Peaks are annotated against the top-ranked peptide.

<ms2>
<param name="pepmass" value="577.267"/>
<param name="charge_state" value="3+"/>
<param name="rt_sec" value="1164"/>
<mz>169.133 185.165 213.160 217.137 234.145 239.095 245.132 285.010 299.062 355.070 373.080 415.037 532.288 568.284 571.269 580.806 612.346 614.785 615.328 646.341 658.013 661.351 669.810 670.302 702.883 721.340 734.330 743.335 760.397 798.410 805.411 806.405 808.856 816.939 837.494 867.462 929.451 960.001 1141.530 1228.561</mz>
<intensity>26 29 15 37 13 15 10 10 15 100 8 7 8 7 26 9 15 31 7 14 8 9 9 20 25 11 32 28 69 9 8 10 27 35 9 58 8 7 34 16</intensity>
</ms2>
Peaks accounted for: 217.14 (a2) | 1141.53 (y10) | 734.33 (y13-H2O 2+) | 614.79 (y11 2+) | 743.34 (y13 2+) | 808.86 (y14 2+) | 571.27 (y10 2+) | 670.30 (y12-NH3 2+) | 1228.56 (y11) | 234.15 (y2) | 245.13 (b2) | 798.41 (y7) | 661.35 (y6) | 669.81 (y12-H2O 2+) | 929.45 (y8)
Peptide candidates:
- IMEQSPDMHNAEISK [high]
PTMs: none
Molecular formula: C71H116N20O26S2
Monoisotopic mass: 1728.7811 Da
Share of listed intensity explained: 37%
Backbone bonds with an ion: 8 of 14
Neutral mass: 1728.779 Da

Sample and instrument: The sample originates from Homo sapiens. Digestion of the proteins employed trypsin. Spectra were acquired by HCD fragmentation; the instrument was Orbitrap Fusion Lumos.